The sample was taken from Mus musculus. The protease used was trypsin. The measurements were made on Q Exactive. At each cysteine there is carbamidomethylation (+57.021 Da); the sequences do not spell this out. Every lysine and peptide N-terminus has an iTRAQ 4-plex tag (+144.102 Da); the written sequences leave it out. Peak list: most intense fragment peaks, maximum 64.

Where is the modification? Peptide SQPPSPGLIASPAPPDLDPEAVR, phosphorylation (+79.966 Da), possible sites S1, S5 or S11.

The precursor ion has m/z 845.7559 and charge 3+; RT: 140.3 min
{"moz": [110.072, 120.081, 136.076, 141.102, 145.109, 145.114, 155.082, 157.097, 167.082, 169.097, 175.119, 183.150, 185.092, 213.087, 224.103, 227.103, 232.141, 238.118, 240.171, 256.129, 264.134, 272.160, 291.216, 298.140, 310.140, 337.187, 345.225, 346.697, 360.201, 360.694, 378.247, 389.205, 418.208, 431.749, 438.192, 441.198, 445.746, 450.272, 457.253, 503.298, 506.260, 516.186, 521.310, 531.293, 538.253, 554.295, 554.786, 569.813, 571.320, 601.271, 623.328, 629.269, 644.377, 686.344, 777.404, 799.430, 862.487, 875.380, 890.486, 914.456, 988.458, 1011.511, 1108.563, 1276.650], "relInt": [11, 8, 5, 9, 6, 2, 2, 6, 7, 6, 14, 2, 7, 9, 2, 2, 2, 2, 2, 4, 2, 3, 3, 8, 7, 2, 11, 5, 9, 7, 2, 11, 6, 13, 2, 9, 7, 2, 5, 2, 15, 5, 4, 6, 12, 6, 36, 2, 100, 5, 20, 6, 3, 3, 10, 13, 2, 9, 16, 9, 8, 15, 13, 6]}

Modification at S5 explains b1 at 232.141, b2 at 360.201 and b3 at 457.253; modification at S1 does not. Modification at S5 explains b7 at 875.380 and b8 at 988.458; modification at S11 does not. Modification site S5, peptide SQPPS[Phospho]PGLIASPAPPDLDPEAVR.

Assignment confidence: 99%
Labelled peaks:
175.12,y1
345.23,y3
571.32,y5
686.34,y6
799.43,y7
914.46,y8
1011.51,y9
506.26,y9(2+)
1108.56,y10
554.79,y10(2+)
1276.65,y12
232.14,b1
360.20,b2
457.25,b3
875.38,b7
988.46,b8
623.33,b5-H3PO4
777.40,b7-H3PO4
890.49,b8-H3PO4
141.10,internal PA-CO
155.08,internal PG
157.10,internal SP-CO
167.08,internal SP-H2O
169.10,internal PA
185.09,internal SP
213.09,internal PD
227.10,internal PE
238.12,internal ASP-H2O
256.13,internal ASP
272.16,internal IAS
298.14,internal PEA
310.14,internal PPD
441.20,internal PDLD
516.19,internal PPS[Phospho]PG
538.25,internal PPDLD
629.27,internal PPS[Phospho]PGL
145.11,intact tag